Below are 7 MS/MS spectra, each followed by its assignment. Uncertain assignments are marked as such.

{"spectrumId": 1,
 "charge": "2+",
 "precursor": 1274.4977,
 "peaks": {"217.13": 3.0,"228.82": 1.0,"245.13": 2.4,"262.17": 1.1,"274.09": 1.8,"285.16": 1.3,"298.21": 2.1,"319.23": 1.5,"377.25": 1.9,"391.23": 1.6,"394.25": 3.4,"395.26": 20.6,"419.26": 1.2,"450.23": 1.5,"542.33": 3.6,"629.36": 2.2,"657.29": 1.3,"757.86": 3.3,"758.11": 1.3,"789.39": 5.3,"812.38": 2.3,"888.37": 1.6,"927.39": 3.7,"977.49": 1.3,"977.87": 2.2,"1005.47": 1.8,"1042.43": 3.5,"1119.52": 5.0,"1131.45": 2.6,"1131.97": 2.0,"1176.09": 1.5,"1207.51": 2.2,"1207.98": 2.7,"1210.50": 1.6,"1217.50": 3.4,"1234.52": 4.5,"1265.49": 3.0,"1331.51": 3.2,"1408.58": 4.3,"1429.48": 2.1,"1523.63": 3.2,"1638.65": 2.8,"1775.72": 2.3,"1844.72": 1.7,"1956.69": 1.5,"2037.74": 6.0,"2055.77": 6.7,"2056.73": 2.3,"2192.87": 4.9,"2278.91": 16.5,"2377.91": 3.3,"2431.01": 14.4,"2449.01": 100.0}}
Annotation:
298.21 y2+ +FK[Label:2H(4)]
395.26 y3+ +P
542.33 y4+ +F
629.36 y5+ +S
789.39 y6+ +C[Carbamidomethyl]
1005.47 y8+ +SE
1119.52 y9+ +N
1234.52 y10+ +D
1408.58 y12+ +SS
1523.63 y13+ +D
1638.65 y14+ +D
1775.72 y15+ +H
888.37 y15++
2377.91 y20+
1429.48 b13+
377.25 y3-H2O+
1217.50 y10-NH3+
1844.72 y16-H3PO4+
2192.87 y19-H3PO4+
812.38 b8-H3PO4+
927.39 b9-H3PO4+
1042.43 b10-H3PO4+
1331.51 b13-H3PO4+
2055.77 b19-H3PO4+
1265.49 prec-H2O++
Rank 1: AVSGYQS[Phospho]HDDSSDNSEC[Carbamidomethyl]SFPFK[Label:2H(4)]
Confidence: 0.80
Alternative assignments: AVS[Phospho]GYQSHDDSSDNSEC[Carbamidomethyl]SFPFK[Label:2H(4)] (0.20)
Too few site-determining ions to place the modification firmly.

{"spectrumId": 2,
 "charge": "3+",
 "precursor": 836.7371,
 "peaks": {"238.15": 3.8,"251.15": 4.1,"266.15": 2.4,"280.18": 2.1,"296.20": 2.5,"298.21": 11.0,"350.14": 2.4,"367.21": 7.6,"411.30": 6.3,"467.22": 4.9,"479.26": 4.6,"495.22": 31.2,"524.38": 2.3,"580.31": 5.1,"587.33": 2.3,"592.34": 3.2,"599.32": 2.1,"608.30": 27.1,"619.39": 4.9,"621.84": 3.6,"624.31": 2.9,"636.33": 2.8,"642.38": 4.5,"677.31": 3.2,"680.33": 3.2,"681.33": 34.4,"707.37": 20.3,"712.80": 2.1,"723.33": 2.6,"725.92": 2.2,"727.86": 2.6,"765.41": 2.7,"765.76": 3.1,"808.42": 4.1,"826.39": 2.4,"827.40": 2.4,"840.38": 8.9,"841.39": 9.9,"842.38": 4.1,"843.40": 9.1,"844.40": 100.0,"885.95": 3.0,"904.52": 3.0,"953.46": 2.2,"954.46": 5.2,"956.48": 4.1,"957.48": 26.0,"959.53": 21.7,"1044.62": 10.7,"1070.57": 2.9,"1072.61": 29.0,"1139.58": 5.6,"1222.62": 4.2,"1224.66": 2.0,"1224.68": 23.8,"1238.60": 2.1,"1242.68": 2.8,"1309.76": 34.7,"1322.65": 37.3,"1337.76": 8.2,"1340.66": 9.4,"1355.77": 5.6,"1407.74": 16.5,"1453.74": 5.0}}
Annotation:
280.18 y2+ +EK[Label:2H(4)]
367.21 y3+ +S
624.31 y5+ +EQ
681.33 y6+ +G
844.40 y7+ +Y
957.48 y8+ +I
1070.57 y9+ +L
298.21 b3+ +LAL
411.30 b4+ +L
524.38 b5+ +I
636.33 b11++
826.39 y7-H2O+
1139.58 y10-H3PO4+
959.53 b9-H3PO4+
1072.61 b10-H3PO4+
587.33 b11-H3PO4++
1340.66 b12-H3PO4+
1453.74 b13-H3PO4+
251.15 internal-IH
350.14 internal-YGE
495.22 internal-LTS[Phospho]L
Rank 1: LALLIHNDS[Phospho]LTS[Phospho]LIYGEQSEK[Label:2H(4)]
Confidence: 0.90
Alternative assignments: LALLIHNDSLT[Phospho]S[Phospho]LIYGEQSEK[Label:2H(4)] (0.05)
Too few site-determining ions to place the modification firmly.
Modified residues: phosphorylation on S9, phosphorylation on S12 and a SILAC label on K21; Monoisotopic mass: 2507.1900 Da; Residues whose order the peaks leave open: L1-L3, H6-T11, E17-Q18, E20-K21

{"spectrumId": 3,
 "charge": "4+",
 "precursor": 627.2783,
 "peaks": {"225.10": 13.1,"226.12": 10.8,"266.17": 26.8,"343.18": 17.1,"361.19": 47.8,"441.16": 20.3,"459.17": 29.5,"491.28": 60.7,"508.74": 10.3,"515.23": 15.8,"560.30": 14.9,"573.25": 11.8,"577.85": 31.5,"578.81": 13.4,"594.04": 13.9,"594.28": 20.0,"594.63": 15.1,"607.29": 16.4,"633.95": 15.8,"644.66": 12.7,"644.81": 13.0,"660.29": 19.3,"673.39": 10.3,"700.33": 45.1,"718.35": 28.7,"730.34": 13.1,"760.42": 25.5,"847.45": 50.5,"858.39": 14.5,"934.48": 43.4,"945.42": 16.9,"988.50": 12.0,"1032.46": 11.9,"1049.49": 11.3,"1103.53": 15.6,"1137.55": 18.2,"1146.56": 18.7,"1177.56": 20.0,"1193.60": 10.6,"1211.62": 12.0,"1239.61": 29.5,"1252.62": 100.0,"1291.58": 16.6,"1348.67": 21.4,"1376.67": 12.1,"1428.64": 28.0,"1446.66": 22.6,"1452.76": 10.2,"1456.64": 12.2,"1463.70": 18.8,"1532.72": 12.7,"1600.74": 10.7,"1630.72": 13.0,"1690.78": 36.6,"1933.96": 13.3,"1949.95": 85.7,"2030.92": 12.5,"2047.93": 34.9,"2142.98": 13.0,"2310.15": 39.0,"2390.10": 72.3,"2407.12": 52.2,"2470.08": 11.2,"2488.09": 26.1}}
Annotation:
266.17 y2+ +DK[Label:2H(4)]
491.28 y4+ +PQ
858.39 y7+ +SIS[Phospho]
945.42 y8+ +S
1032.46 y9+ +S
2047.93 y17+
459.17 b3+ +ER[Label:13C(6)]S[Phospho]
718.35 b5+ +PR[Label:13C(6)]
1177.56 b9+
560.30 y5-H3PO4+
673.39 y6-H3PO4+
760.42 y7-H3PO4+
847.45 y8-H3PO4+
934.48 y9-H3PO4+
1690.78 y15-H3PO4+
1949.95 y17-H3PO4+
2030.92 y17-NH3+
361.19 b3-H3PO4+
441.16 b3-H2O+
700.33 b5-H2O+
1239.61 b10-H3PO4+
660.29 b10-H2O++
1376.67 b11-H3PO4+
1456.64 b11-H2O+
1463.70 b12-H3PO4+
1630.72 b13-H2O+
2142.98 b18-H3PO4+
225.10 internal-HS
226.12 internal-PQ
Rank 1: ER[Label:13C(6)]S[Phospho]PR[Label:13C(6)]PQSFC[Carbamidomethyl]HSSSIS[Phospho]PQDK[Label:2H(4)]
Confidence: 0.95
Modified residues: a heavy SILAC label on R2, phosphorylation on S3, a heavy SILAC label on R5, carbamidomethylation on C10, phosphorylation on S16 and a SILAC label on K20; Monoisotopic mass: 2505.0850 Da; Residues whose order the peaks leave open: E1-S3, P4-R5, P6-F9, C10-H11, S14-S16, P17-Q18, D19-K20

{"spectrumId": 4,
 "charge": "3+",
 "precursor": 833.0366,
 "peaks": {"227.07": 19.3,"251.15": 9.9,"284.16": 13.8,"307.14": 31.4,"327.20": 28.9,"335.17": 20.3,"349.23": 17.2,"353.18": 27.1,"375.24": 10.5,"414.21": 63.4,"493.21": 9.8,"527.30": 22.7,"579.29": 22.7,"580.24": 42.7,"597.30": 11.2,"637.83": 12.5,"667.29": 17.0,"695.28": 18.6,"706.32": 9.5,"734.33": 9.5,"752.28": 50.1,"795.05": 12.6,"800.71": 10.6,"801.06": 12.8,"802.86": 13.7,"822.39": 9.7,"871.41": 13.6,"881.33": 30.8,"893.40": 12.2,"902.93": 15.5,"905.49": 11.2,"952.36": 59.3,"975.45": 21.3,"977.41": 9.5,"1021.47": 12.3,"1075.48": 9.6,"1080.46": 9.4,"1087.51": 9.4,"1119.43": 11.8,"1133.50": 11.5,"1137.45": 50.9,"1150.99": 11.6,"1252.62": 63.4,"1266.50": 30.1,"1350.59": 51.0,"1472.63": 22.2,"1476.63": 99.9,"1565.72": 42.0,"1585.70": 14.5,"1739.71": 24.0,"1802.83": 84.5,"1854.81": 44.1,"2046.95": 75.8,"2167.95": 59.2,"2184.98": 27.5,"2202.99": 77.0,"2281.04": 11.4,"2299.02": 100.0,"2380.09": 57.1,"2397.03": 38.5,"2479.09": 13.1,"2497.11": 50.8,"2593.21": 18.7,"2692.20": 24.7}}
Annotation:
307.14 y2+ +C[Carbamidomethyl]K
493.21 y4+ +GE
580.24 y5+ +S
752.28 y7+ +GD
881.33 y8+ +E
952.36 y9+ +A
1137.45 y11+ +GQ
1266.50 y12+ +E
1476.63 y14+ +PL
802.86 y15++ +K
975.45 y18++ +FPT
2046.95 y19+ +P
1150.99 y21++ +SS[Phospho]
284.16 b3+ +PVS
695.28 b6+ +S[Phospho]PF
893.40 b8+ +PT
1021.47 b9+ +K
1802.83 b17+
1119.43 y11-H2O+
2202.99 y21-H3PO4+
353.18 b4-H3PO4+
597.30 b6-H3PO4+
667.29 a6+
327.20 internal-PTK
Rank 1: PVSS[Phospho]PFPTKPLEGQAEGDSGEC[Carbamidomethyl]K
Confidence: 0.95
Modified residues: phosphorylation on S4 and carbamidomethylation on C22; Monoisotopic mass: 2496.0880 Da; Residues whose order the peaks leave open: P1-V2, P7-T8, P10-L11, G13-Q14, G20-E21, C22-K23

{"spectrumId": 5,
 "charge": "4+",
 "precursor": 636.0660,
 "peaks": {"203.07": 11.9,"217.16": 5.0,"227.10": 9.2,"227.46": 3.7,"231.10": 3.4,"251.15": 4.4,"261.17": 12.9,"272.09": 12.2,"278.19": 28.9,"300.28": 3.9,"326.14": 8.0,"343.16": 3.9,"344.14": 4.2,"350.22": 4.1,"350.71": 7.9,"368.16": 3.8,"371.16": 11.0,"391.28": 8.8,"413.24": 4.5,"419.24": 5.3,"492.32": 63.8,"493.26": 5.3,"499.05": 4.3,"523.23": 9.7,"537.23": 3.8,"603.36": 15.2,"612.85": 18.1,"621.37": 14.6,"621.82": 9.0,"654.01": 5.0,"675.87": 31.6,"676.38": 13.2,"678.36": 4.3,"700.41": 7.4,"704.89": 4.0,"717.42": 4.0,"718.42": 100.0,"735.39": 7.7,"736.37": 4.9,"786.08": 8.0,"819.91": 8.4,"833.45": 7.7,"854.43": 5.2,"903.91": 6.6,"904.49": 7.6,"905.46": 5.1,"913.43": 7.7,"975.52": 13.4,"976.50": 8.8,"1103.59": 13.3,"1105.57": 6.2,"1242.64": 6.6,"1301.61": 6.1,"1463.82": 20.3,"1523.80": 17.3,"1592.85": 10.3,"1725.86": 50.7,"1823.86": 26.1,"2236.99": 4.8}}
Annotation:
278.19 y2+ +PR[Label:13C(6)]
391.28 y3+ +L
492.32 y4+ +T
621.37 y5+ +E
718.42 y6+ +P
833.45 y7+ +D
904.49 y8+ +A
975.52 y9+ +A
1103.59 y10+ +Q
654.01 y17+++
203.07 b2+ +SD
1301.61 b11+
261.17 y2-NH3+
603.36 y5-H2O+
700.41 y6-H2O+
350.71 y6-H2O++
272.09 b3-H3PO4+
371.16 b4-H3PO4+
1725.86 b16-H3PO4+
903.91 b16-NH3++
227.10 internal-PE
231.10 internal-ET
251.15 internal-IH
Rank 1: SDS[Phospho]VIHLQEIVHQAADPETLPR[Label:13C(6)]
Confidence: 0.90
Alternative assignments: S[Phospho]DSVIHLQEIVHQAADPETLPR[Label:13C(6)] (0.10)
Too few site-determining ions to place the modification firmly.
Modified residues: phosphorylation on S3 and a heavy SILAC label on R22; Monoisotopic mass: 2540.2368 Da; Residues whose order the peaks leave open: S1-D2, S3-I5, H6-V11, P21-R22

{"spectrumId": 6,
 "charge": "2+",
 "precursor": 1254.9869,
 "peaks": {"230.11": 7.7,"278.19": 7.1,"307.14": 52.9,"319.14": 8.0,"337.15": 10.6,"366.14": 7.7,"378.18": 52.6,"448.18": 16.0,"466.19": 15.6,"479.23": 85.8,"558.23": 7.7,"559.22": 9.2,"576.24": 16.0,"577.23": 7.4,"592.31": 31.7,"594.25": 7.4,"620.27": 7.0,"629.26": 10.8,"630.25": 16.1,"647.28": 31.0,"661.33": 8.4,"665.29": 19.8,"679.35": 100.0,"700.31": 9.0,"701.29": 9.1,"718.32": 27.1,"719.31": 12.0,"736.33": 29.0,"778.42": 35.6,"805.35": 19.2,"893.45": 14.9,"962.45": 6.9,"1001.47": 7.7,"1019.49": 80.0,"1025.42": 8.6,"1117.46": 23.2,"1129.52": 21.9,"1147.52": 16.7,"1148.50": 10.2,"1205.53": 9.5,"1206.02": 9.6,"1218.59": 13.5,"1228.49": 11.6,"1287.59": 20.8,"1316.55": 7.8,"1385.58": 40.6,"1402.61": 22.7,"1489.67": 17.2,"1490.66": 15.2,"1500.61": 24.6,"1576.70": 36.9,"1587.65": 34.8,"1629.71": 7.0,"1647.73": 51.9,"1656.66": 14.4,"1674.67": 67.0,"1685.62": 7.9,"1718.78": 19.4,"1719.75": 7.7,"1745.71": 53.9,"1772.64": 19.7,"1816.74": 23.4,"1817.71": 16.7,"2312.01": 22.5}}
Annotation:
307.14 y2+ +C[Carbamidomethyl]K
378.18 y3+ +A
479.23 y4+ +T
592.31 y5+ +L
679.35 y6+ +S
778.42 y7+ +V
893.45 y8+ +D
1117.46 y10+ +GS[Phospho]
1316.55 y12+ +AQ
1685.62 y15+ +SDS[Phospho]
1772.64 y16+ +S
466.19 b5+
594.25 b6+ +Q
665.29 b7+ +A
736.33 b8+ +A
1025.42 b11+ +SSD
661.33 y6-H2O+
962.45 y9-H3PO4+
1019.49 y10-H3PO4+
1228.49 y11-NH3+
1218.59 y12-H3PO4+
1385.58 y13-H3PO4+
1500.61 y14-H3PO4+
1587.65 y15-H3PO4+
1674.67 y16-H3PO4+
1745.71 y17-H3PO4+
1816.74 y18-H3PO4+
448.18 b5-H2O+
576.24 b6-H2O+
577.23 b6-NH3+
647.28 b7-H2O+
718.32 b8-H2O+
719.31 b8-NH3+
805.35 b9-H2O+
230.11 internal-TQ
Rank 1: GGSYTQAASSDS[Phospho]AQGS[Phospho]DVSLTAC[Carbamidomethyl]K selected as M+1
Confidence: 0.98
Modified residues: phosphorylation on S12, phosphorylation on S16 and carbamidomethylation on C23; Monoisotopic mass: 2506.9561 Da; Residues whose order the peaks leave open: G1-T5, S10-D11, A13-Q14, G15-S16, C23-K24

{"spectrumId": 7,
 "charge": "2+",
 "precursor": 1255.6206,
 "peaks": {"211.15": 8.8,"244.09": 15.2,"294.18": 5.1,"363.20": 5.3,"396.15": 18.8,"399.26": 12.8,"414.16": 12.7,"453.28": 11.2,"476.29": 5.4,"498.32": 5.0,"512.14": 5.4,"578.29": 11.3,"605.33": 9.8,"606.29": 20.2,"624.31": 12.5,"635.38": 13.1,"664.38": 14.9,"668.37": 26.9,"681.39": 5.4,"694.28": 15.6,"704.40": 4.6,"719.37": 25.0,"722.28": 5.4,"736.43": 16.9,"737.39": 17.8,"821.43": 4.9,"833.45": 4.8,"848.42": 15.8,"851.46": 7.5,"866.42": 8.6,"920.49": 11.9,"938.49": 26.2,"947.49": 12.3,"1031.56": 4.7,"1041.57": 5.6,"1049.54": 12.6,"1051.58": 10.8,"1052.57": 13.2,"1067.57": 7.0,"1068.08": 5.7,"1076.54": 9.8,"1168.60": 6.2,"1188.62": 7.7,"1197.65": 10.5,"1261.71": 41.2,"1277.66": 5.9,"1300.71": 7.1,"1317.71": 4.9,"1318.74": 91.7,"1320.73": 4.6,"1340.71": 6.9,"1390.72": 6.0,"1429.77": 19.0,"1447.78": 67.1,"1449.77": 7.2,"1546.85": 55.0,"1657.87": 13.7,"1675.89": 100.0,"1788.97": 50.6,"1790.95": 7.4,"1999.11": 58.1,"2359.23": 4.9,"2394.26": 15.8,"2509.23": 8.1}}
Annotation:
399.26 y3+ +TFK[Label:2H(4)]
498.32 y4+ +V
635.38 y5+ +H
736.43 y6+ +T
851.46 y7+ +D
938.49 y8+ +S
1051.58 y9+ +L
1261.71 y11+ +PL
1318.74 y12+ +G
1447.78 y13+ +E
1546.85 y14+ +V
1675.89 y15+ +E
1788.97 y16+ +I
1999.11 y18+ +PI
244.09 b2+ +DQ
512.14 b4+ +ST[Phospho]
722.28 b6+ +PI
833.45 y7-H2O+
920.49 y8-H2O+
1429.77 y13-H2O+
1657.87 y15-H2O+
1041.57 y19-H3PO4++
414.16 b4-H3PO4+
624.31 b6-H3PO4+
737.39 b7-H3PO4+
866.42 b8-H3PO4+
694.28 a6+
211.15 internal-PI
453.28 internal-PIIE
681.39 internal-PIIEVE
Rank 1: DQST[Phospho]PIIEVEGPLLSDTHVTFK[Label:2H(4)]
Confidence: 0.90
Alternative assignments: DQS[Phospho]TPIIEVEGPLLSDTHVTFK[Label:2H(4)] (0.10)
Too few site-determining ions to place the modification firmly.
Modified residues: phosphorylation on T4 and a SILAC label on K22; Monoisotopic mass: 2509.2291 Da; Residues whose order the peaks leave open: D1-Q2, S3-T4, P5-I6, P12-L13, T20-K22

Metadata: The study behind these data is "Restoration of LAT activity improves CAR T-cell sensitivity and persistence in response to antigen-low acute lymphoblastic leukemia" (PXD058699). Sample species: Homo sapiens. enzyme=trypsin. Instrument used: Q Exactive HF-X. Fragment peaks have been charge-reduced to 1+ wherever their charge could be determined.